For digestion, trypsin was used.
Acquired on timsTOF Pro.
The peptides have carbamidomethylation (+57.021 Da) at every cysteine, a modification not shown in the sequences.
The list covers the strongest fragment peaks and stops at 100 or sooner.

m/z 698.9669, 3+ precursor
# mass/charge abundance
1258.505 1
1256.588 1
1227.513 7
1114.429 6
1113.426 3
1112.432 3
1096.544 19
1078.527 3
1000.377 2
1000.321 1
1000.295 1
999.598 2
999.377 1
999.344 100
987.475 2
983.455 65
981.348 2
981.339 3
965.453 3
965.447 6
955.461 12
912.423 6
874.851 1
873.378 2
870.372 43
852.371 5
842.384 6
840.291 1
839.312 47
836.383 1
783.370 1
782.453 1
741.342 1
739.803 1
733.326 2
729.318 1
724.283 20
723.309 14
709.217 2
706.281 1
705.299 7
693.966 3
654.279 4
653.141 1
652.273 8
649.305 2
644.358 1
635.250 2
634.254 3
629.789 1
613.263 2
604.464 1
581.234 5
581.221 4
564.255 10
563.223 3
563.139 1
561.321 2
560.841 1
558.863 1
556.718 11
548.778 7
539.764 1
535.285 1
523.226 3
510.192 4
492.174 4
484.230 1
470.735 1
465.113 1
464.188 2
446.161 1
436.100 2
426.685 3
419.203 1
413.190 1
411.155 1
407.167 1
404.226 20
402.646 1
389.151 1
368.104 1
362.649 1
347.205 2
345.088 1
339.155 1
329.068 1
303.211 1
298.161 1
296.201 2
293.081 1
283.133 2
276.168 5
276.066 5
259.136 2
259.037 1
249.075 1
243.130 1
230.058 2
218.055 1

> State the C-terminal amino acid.
R, that is, arginine.

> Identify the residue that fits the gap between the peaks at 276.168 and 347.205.
The gap comes to 71.037. The residue that fits is alanine (A), residue mass 71.037.

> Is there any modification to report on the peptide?
Negative.

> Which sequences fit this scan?
1) EADGHAAAFLICDCCGATR - 99%

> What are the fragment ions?
259.136,y2-NH3
276.066,int. CD
276.168,y2
347.205,y3
362.649,y6(2+)
389.151,int. ICD
404.226,y4
411.155,y7-H2O(2+)
426.685,b9-H2O(2+)
436.100,int. CDC
510.192,b5
539.764,b11-H2O(2+)
548.778,b11(2+)
556.718,y9(2+)
563.223,b6-H2O
564.255,y5
581.234,b6
613.263,y10(2+)
634.254,b7-H2O
652.273,b7
705.299,b8-H2O
706.281,y6-H2O
723.309,b8
724.283,y6
839.312,y7
842.384,a9
852.371,b9-H2O
870.372,b9
874.851,b16(2+)
955.461,a10
965.447,b10-H2O
981.339,y8-H2O
983.455,b10
999.344,y8
1078.527,b11-H2O
1096.544,b11
1112.432,y9
1256.588,b12

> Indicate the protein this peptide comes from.
Zinc uptake regulation protein (CCNA_00362, A0A0H3C4D3), residues 106 to 124.

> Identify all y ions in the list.
y2, y3, y4, y5, y6, y7, y8, y9 and y10.

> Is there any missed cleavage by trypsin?
Zero.

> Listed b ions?
b5, b6, b7, b8, b9, b10, b11, b12 and b16.